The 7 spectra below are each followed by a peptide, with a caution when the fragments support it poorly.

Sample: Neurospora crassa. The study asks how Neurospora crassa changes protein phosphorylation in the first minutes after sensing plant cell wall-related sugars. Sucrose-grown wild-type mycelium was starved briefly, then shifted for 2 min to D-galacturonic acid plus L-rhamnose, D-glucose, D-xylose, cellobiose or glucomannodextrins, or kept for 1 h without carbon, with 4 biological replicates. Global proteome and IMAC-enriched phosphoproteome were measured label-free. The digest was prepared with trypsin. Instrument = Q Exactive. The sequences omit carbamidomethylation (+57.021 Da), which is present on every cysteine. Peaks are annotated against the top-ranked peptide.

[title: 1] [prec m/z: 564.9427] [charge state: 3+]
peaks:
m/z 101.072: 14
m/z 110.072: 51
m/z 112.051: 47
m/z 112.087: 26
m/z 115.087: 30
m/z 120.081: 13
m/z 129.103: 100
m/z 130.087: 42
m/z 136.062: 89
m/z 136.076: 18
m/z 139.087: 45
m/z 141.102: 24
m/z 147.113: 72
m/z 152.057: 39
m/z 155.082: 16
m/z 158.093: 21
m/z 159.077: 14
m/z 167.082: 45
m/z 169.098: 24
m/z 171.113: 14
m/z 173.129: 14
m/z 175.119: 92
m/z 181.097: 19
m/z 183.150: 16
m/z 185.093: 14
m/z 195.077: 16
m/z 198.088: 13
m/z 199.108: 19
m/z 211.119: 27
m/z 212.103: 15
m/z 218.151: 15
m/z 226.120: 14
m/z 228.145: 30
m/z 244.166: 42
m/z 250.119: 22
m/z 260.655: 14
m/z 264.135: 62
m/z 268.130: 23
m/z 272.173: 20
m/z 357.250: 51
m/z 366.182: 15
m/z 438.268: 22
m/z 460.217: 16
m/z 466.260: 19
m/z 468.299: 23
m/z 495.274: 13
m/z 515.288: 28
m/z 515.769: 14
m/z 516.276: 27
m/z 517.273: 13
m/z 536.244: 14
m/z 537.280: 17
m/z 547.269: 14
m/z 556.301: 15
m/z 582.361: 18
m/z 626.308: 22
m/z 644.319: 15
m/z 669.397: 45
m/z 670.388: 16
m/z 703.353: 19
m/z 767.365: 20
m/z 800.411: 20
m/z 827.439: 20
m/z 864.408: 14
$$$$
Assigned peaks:
147.113,y1
357.250,y3
582.361,y6
669.397,y7
228.145,b2
129.103,y1-H2O
130.087,y1-NH3
211.119,b2-NH3
112.087,imm R-NH3
First choice: ARPSTAS(+79.97)NSASGPAPLK with an M+1 precursor
Chance of being right: 35%
Alternatives: ARPS(+79.97)TASNSASGPAPLK with an M+1 precursor [20%]; ARPSTASNS(+79.97)ASGPAPLK with an M+1 precursor [20%]; ARPST(+79.97)ASNSASGPAPLK with an M+1 precursor [10%]
Too few site-determining ions to place the modification firmly.
Source protein: Phosphoglycerate mutase (NCU07258, Q7S957); Taxon: Neurospora crassa; Neutral mass: 1691.806 Da (M+1 peak)

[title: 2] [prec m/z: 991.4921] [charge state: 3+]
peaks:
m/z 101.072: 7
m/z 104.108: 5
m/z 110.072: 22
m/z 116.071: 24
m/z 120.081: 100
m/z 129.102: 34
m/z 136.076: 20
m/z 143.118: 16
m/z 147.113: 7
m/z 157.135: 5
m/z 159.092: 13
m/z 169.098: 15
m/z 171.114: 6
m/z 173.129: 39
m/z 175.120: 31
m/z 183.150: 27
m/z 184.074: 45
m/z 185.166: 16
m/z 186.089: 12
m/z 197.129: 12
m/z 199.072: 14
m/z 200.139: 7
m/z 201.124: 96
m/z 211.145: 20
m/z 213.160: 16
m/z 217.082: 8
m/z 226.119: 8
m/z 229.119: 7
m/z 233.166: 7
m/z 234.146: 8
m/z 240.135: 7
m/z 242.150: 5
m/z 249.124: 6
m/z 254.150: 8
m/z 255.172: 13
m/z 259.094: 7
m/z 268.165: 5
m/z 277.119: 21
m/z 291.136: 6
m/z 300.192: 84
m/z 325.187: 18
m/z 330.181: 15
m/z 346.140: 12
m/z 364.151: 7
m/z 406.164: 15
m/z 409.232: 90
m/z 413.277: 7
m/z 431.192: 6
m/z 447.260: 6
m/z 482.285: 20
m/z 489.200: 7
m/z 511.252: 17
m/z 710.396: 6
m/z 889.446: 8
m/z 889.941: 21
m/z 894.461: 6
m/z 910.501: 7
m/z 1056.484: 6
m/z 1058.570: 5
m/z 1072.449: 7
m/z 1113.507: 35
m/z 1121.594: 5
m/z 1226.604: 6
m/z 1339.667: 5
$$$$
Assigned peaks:
175.120,y1
409.232,y3
1056.484,y9
1113.507,y10
1226.604,y11
1339.667,y12
201.124,b2
300.192,b3
413.277,b4
173.129,a2
143.118,internal IG-CO
171.114,internal IG
183.150,internal PL-CO
185.166,internal LV-CO
186.089,internal NA
199.072,internal DT-H2O
211.145,internal PL
213.160,internal LV
217.082,internal DT
229.119,internal DL
249.124,internal FE-CO
277.119,internal FE
325.187,internal PLN
511.252,internal PLNAD
101.072,imm Q
110.072,imm H
120.081,imm F
First choice: SLVIFPLNADVDTMDLIGGFEQADPHR with an M+2 precursor
Chance of being right: 65%
Alternatives: SLVIFPLN(+0.98)ADVDTMDLIGGFEQADPHR with an M+1 precursor [25%]
The extra dalton could be deamidation or an isotope peak.
Source protein: Midasin (NCU06468, Q7RYV1); Taxon: Neurospora crassa; Neutral mass: 2971.454 Da (M+2 peak)

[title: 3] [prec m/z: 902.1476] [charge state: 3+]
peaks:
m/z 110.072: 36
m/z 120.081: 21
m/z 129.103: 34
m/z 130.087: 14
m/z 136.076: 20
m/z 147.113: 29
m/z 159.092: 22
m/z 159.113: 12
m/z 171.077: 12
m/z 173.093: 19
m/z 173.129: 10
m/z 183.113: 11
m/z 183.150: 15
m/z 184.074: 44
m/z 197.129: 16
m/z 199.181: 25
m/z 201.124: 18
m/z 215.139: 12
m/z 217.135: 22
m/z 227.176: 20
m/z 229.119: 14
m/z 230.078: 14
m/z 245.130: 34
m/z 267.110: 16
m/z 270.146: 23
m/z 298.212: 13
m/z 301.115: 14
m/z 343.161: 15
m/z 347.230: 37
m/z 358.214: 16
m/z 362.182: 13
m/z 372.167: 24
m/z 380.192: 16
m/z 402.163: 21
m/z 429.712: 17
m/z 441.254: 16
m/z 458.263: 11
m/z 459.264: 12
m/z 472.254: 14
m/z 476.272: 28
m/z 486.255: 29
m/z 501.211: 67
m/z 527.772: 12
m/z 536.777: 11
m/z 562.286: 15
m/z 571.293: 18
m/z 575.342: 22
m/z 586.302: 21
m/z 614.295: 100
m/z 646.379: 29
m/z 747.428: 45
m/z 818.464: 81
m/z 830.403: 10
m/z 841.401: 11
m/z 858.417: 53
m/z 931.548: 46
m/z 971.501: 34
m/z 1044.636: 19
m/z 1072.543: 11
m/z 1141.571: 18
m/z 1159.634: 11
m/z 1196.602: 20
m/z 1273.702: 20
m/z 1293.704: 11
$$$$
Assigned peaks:
147.113,y1
347.230,y3
476.272,y4
575.342,y5
646.379,y6
747.428,y7
818.464,y8
931.548,y9
1044.636,y10
1273.702,y12
372.167,b3
501.211,b4
614.295,b5
858.417,b7
429.712,b7 2+
971.501,b8
486.255,b8 2+
1072.543,b9
536.777,b9 2+
830.403,b15 2+
129.103,y1-H2O
130.087,y1-NH3
458.263,y4-H2O
527.772,b9-H2O 2+
1141.571,b10-H2O
571.293,b10-H2O 2+
586.302,a5
173.093,internal TA
173.129,internal VT-CO
183.113,internal VT-H2O
197.129,internal LT-H2O
199.181,internal LL-CO
201.124,internal VT
215.139,internal LT
217.135,internal PF-CO
227.176,internal LL
229.119,internal DL
230.078,internal ND
245.130,internal PF
267.110,internal HE
298.212,internal LLA
301.115,internal AND
343.161,internal NDL
358.214,internal IPF
362.182,internal HEI-H2O
380.192,internal HEI
402.163,internal TAND
459.264,internal PFLT
110.072,imm H
120.081,imm F
136.076,imm Y
First choice: YAHEIPFLTSVTANDLLATAVESIK with an M+1 precursor
Chance of being right: 99%
Modifications: none; Molecular formula: C123H195N29O39; Calculated mass: 2702.4167 Da; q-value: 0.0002; Source protein: tRNA (guanine(26)-N(2))-dimethyltransferase (NCU06336, Q7S9X0); Taxon: Neurospora crassa; Neutral mass: 2703.421 Da (M+1 peak)

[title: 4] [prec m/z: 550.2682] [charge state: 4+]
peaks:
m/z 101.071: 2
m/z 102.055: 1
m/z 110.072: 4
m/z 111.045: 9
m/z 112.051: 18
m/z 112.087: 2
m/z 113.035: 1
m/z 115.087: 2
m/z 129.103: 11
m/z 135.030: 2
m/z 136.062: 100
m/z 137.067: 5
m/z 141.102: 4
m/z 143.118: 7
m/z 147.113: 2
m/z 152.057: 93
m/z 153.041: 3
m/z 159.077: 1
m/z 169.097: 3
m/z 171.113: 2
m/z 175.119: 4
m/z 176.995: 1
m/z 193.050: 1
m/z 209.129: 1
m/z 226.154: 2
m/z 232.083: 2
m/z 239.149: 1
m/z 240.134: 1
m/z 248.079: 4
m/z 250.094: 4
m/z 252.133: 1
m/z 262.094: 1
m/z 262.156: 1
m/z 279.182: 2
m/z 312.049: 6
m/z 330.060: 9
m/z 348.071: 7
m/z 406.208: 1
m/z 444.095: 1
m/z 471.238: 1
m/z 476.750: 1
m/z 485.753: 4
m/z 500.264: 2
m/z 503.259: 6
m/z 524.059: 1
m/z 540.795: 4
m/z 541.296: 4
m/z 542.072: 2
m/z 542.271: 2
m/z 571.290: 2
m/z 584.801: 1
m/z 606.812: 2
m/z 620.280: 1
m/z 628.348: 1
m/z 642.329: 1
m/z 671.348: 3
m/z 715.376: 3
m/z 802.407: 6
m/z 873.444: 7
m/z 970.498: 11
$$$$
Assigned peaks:
175.119,y1
406.208,y4
503.259,y5
252.133,y5 2+
671.348,y7
620.280,y12 2+
171.113,b2
571.290,y12-H3PO4 2+
606.812,y13-H3PO4 2+
642.329,y14-H3PO4 2+
542.271,b12-H2O 2+
143.118,a2
101.071,imm Q
102.055,imm E
112.087,imm R-NH3
First choice: AVQKTESAAASGRTS(+79.97)PAPSSGR with an M+2 precursor
Chance of being right: 65%
Alternatives: AVQKTESAAAS(+79.97)GRTSPAPSSGR with an M+2 precursor [15%]; AVQKTESAAASGRT(+79.97)SPAPSSGR with an M+2 precursor [10%]
Too few site-determining ions to place the modification firmly.
Source protein: Elongation factor 1-alpha (NCU04790, V5IKU8); Taxon: Neurospora crassa; Neutral mass: 2197.044 Da (M+2 peak)

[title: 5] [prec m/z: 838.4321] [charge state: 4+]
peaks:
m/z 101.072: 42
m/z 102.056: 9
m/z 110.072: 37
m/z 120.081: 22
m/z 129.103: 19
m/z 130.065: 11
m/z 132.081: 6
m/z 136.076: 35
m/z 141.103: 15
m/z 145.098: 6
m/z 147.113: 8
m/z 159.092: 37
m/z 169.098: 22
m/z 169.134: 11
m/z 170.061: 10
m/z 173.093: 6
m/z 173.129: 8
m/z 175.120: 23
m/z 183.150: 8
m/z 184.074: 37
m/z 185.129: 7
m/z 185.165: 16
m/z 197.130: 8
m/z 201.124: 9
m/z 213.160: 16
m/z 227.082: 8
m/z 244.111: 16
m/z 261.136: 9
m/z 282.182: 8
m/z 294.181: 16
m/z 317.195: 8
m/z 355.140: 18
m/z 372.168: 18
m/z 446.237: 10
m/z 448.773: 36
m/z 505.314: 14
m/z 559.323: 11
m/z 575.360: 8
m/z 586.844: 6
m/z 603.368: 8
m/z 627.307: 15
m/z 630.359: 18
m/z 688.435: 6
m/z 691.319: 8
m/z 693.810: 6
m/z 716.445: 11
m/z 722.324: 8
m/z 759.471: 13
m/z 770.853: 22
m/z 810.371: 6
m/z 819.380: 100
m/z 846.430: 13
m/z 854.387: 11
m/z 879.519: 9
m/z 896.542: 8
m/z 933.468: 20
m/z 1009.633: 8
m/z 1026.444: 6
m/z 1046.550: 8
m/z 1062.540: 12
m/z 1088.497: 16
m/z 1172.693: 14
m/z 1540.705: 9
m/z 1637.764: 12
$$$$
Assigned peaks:
175.120,y1
691.319,y6
854.387,y7
1088.497,y9
693.810,y12 2+
722.324,y13 2+
1540.705,y14
770.853,y14 2+
1637.764,y15
819.380,y15 2+
244.111,b2
372.168,b3
810.371,y15-H2O 2+
355.140,b3-NH3
282.182,internal PAL
294.181,internal PPV
559.323,internal PAPPVP
575.360,internal PPVPAL
101.072,imm Q
102.056,imm E
110.072,imm H
136.076,imm Y
159.092,imm W
First choice: WGQPAPPVPALIAHLYPPGPSNPHYNAAMER with an M+2 precursor
Chance of being right: 90%
Modifications: none; Molecular formula: C155H226N42O40S; Calculated mass: 3347.6662 Da; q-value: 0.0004; Source protein: Cation-transporting ATPase 4 (NCU04898, Q7S1D7); Taxon: Neurospora crassa; Neutral mass: 3349.699 Da (M+2 peak)

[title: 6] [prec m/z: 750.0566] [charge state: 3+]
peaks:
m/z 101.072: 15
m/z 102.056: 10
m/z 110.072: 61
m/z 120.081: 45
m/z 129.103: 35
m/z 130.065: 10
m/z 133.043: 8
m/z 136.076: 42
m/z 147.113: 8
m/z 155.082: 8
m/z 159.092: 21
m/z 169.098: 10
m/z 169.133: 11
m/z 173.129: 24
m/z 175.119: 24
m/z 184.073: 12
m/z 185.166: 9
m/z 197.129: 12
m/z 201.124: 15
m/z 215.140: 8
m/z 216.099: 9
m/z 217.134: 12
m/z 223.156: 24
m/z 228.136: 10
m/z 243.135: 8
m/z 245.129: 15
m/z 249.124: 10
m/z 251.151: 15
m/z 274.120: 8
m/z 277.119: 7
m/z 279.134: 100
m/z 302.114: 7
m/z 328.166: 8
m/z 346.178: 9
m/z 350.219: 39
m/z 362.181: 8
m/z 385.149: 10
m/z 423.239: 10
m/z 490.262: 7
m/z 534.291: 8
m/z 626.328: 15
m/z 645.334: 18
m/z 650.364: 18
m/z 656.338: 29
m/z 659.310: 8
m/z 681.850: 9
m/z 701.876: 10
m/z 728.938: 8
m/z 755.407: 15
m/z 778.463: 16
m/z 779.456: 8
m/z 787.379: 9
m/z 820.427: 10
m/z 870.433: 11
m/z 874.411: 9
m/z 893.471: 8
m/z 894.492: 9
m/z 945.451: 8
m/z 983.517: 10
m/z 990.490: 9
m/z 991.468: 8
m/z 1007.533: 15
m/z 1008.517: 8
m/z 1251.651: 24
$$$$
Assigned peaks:
175.119,y1
423.239,y3
650.364,y5
778.463,y6
1007.533,y8
1251.651,y10
626.328,y10 2+
350.219,b3
990.490,y8-NH3
681.850,y11-NH3 2+
185.166,a2
101.072,imm Q
102.056,imm E
110.072,imm H
120.081,imm F
First choice: LVHIEFEQPFNDKNITFR with an M+1 precursor
Chance of being right: 90%
Modifications: none; Molecular formula: C104H155N27O29; Calculated mass: 2246.1484 Da; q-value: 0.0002; Source protein: Phosphoribosylformylglycinamidine synthase (NCU08685, Q7S8V0); Taxon: Neurospora crassa; Neutral mass: 2247.148 Da (M+1 peak)

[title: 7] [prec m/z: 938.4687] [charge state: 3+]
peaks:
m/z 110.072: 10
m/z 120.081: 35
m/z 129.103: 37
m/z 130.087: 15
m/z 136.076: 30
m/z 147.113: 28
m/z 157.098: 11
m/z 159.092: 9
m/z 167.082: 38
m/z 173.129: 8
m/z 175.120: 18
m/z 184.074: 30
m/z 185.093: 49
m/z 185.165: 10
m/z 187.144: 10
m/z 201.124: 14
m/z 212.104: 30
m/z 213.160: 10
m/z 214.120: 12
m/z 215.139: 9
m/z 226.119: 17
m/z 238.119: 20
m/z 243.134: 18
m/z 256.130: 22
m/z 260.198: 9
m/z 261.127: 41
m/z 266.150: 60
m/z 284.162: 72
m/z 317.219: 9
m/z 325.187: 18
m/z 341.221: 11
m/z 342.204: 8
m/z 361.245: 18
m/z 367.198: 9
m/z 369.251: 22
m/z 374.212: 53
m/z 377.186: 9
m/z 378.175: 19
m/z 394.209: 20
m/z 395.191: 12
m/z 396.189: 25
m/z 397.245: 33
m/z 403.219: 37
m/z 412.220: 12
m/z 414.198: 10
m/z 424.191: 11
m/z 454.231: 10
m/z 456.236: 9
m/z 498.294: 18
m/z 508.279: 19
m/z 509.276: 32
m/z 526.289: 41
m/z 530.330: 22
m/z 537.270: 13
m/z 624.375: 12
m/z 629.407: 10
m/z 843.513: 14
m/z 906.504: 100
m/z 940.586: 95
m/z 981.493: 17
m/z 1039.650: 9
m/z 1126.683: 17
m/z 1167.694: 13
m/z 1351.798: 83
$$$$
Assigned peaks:
147.113,y1
260.198,y2
361.245,y3
981.493,y9
256.130,b3
414.198,b5
129.103,y1-H2O
130.087,y1-NH3
238.119,b3-H2O
396.189,b5-H2O
509.276,b6-H2O
120.081,imm F
136.076,imm Y
First choice: SAPSAIPNIETFEGVSTEGGDDYITLK with an M+2 precursor
Chance of being right: 55%
Neutral mass: 2812.384 Da (M+2 peak)